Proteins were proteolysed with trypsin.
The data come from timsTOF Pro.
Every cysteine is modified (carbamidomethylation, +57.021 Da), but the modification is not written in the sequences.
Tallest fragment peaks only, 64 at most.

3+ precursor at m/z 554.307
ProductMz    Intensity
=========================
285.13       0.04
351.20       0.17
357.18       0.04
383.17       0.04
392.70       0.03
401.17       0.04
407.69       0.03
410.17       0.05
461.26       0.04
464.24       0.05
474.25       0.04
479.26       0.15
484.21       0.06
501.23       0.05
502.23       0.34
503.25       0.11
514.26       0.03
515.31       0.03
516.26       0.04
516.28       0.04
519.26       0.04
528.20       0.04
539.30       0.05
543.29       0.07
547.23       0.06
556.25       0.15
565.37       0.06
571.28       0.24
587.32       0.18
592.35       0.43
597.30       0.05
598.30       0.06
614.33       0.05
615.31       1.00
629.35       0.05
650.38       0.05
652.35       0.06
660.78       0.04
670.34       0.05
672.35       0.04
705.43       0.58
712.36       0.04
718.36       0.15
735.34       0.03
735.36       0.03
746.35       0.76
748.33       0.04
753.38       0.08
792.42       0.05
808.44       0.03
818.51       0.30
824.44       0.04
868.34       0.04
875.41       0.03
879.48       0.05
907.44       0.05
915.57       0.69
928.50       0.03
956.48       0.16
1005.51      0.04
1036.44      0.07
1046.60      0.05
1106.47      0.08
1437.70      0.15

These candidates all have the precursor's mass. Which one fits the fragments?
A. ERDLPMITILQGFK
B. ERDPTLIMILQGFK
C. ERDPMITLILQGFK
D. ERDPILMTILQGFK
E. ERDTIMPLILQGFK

E = ERDTIMPLILQGFK. Matched b and y ion counts: 7 for A, 7 for B, 7 for C, 6 for D and 11 for E.

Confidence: 0.99
Marked peaks: 615.31: b5 | 746.35: b6 | 915.57: y8 | 705.43: y6 | 592.35: y5 | 502.23: b4 | 818.51: y7 | 587.32: a5 | 351.20: y3 | 956.48: b8 | 479.26: y4 | 718.36: a6 | 565.37: int. PLILQ | 484.21: b4-H2O | 1046.60: y9 | 597.30: b5-H2O | 383.17: b3-H2O